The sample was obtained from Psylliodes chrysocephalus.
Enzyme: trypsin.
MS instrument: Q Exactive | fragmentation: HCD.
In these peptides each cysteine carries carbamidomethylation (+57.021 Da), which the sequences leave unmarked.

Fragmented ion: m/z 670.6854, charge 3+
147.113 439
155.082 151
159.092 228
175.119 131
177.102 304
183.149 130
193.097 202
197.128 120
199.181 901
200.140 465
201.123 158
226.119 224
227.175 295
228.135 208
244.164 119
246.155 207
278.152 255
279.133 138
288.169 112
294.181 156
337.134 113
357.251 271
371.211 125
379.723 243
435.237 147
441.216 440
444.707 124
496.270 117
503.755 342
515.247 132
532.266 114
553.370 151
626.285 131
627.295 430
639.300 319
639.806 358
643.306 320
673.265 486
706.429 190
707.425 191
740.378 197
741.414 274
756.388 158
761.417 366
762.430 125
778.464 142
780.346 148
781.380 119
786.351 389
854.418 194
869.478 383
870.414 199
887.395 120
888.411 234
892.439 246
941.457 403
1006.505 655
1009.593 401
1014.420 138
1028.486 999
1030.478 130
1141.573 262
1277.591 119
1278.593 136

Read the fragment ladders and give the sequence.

Precursor m/z 670.6854, charge 3+, neutral mass 2009.034 Da.

y series, read from the C-terminus, starting from water plus a proton (19.018):
y1 147.113: +128.095 = K
y2 278.152: +131.039 = M
y3 441.216: +163.064 = Y
y4 627.295: +186.079 = W
y5 740.378: +113.083 = L/I
y6 854.418: +114.040 = N
y7 941.457: +87.039 = S
y8 1028.486: +87.029 = S
y9 1141.573: +113.087 = L/I
MH+ exceeds the last y ion by 868.47, corresponding to residues left unassigned

From the N-terminus, the b series, with one proton (1.007) as its origin:
b2 227.175: +226.168 = perhaps L/I + L/I
b 741.414: +514.239 = residues left unassigned
b 869.478: +128.064 = Q

Reading, N- to C-terminus: <226.168><514.239>QLSSNLWYMK (unresolved stretches are given as masses). L stands for leucine or isoleucine, which have the same mass.

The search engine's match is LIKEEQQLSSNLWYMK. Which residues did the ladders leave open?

226.168: LI, 226.168 by calculation
514.239: KEEQ, 514.239 by calculation
Its calculated mass is 2009.029 Da, and the precursor gives 2009.034.

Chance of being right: 99%
Assignments:
m/z 147.113: y1
m/z 278.152: y2
m/z 441.216: y3
m/z 627.295: y4
m/z 740.378: y5
m/z 854.418: y6
m/z 941.457: y7
m/z 1028.486: y8
m/z 1141.573: y9
m/z 892.439: y14^2
m/z 227.175: b2
m/z 741.414: b6
m/z 371.211: b6^2
m/z 869.478: b7
m/z 435.237: b7^2
m/z 199.181: a2
m/z 515.247: int(KEEQ)
m/z 159.092: imm(W)